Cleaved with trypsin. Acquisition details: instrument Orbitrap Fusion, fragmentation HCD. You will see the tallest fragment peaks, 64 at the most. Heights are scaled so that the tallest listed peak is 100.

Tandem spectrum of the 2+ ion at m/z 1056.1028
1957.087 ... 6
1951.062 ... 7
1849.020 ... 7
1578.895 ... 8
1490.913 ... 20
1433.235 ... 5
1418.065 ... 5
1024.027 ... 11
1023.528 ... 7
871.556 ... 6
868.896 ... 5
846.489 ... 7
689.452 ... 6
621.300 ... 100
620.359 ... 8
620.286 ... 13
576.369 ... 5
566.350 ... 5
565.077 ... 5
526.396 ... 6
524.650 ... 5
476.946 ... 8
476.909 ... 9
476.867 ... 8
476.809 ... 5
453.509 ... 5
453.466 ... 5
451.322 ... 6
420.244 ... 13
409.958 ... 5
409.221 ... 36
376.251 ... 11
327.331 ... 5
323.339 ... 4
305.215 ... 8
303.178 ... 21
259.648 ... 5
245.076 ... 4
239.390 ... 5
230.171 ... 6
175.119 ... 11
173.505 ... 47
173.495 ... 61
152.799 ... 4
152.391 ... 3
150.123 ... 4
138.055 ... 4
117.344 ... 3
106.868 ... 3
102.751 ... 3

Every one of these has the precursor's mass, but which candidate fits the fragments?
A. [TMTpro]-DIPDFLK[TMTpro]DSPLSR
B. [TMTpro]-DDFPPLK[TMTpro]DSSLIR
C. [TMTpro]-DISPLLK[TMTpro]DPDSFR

The peptide is [TMTpro]-DISPLLK[TMTpro]DPDSFR (C). Matched b and y ions per candidate: 4 for A, 3 for B and 8 for C.

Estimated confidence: 99%
Interpreted peaks:
- y5, 621.300
- y3, 409.221
- b8, 1490.913
- b1, 420.244
- y1, 175.119
- tag ion, 305.215
- b3, 620.359
- y11, 1578.895
- y12^2, 846.489
- internal-PLLK[TMTpro]D, 871.556